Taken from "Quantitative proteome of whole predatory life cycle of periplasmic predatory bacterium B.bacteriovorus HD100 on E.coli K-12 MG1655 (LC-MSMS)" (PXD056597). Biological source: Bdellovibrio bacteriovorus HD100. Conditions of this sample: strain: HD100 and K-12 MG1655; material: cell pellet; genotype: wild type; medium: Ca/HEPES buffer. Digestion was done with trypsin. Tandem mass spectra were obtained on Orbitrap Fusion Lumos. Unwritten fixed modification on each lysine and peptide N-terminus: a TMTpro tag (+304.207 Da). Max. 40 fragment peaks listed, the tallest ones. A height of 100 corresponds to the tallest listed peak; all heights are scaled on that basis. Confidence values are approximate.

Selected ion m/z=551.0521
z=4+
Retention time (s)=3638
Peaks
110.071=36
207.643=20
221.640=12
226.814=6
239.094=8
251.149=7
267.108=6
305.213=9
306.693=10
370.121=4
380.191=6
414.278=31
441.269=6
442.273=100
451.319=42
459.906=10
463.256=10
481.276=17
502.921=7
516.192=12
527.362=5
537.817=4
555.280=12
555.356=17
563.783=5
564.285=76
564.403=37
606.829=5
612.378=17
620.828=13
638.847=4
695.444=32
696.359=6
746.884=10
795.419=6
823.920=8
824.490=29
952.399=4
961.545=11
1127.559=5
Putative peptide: HIGPTDSDIHEMLK
Probability: 99%
Formula: C84[13C]14H159N21[15N]4O29S | Theoretical neutral mass: 2200.1807 Da | Share of listed intensity explained: 90% | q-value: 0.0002 | Source protein: Glycine dehydrogenase (decarboxylating) (gcvP, Q6MPZ6) | Residues: 16-29 | Precursor neutral mass: 2200.179 Da | Stretches of unproven order: S7-D8
Peak labels: imm(H) = 110.071, b(1)++ = 221.640, IH internal = 251.149, HE internal = 267.108, whole tag = 305.213, b(3)++ = 306.693, IHE internal = 380.191, a(1) = 414.278, b(1) = 442.273, y(1) = 451.319, b(10)+++ = 459.906, b(6)++ = 463.256, y(5)++ = 481.276, b(11)+++ = 502.921, PTDSD internal = 516.192, a(2) = 527.362, y(6)++ = 537.817, b(8)-H2O++ = 555.280, b(2) = 555.356, b(8)++ = 564.285, y(2) = 564.403, b(3) = 612.378, b(9)++ = 620.828, y(8)++ = 638.847, y(3) = 695.444, y(9)++ = 696.359, y(10)++ = 746.884, y(12)++ = 823.920, y(4) = 824.490, y(5) = 961.545, b(8) = 1127.559